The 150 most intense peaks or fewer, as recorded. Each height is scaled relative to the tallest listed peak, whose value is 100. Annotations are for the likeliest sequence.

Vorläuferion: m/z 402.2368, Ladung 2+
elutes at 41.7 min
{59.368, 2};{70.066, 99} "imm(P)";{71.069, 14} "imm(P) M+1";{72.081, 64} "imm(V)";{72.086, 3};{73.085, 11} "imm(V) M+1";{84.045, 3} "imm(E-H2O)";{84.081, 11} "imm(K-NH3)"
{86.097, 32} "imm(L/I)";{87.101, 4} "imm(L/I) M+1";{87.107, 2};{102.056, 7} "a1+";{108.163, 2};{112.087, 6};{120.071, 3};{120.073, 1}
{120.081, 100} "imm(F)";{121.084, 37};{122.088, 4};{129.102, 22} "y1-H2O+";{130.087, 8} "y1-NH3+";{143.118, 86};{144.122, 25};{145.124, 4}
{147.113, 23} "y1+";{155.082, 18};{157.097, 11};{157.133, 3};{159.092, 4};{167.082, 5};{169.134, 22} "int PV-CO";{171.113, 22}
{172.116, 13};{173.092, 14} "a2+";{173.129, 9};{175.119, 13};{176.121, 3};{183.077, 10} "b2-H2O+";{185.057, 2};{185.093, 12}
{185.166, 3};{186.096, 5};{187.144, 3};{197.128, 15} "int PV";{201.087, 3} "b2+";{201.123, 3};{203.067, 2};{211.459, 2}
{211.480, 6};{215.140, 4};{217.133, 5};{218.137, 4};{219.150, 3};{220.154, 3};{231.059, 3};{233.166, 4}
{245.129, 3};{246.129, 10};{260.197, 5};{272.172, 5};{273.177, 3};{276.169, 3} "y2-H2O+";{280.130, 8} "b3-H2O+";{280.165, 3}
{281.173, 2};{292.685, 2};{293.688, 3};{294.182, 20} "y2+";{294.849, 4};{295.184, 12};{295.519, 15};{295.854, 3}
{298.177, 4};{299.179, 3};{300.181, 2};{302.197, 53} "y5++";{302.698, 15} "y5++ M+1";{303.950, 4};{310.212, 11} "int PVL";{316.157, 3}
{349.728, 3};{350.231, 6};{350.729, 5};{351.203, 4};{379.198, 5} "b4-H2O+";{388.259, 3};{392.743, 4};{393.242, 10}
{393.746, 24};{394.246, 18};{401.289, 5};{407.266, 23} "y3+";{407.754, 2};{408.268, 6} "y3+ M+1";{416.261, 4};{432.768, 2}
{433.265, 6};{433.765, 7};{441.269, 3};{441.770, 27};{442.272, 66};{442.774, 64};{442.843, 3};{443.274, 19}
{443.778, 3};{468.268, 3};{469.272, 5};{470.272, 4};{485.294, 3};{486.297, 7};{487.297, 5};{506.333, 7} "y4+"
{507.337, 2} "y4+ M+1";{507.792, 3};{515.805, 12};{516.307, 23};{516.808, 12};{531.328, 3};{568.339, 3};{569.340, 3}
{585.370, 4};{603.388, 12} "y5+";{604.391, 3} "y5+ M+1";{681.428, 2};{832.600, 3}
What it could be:
* EAPVLFK [0.98]
Modified residues: none
Elemental formula: C39H62N8O10
Calculated monoisotopic mass: 802.4589 Da
Precursor mass error: +0.2 ppm
Matched intensity: 44%
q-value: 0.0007
Organism: Mus musculus
Neutral mass: 802.459 Da
Order not shown by the fragments: E1-A2

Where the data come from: Species: Mus musculus. The digestion used trypsin. MS2 spectra: HCD, acquired on Q Exactive HF.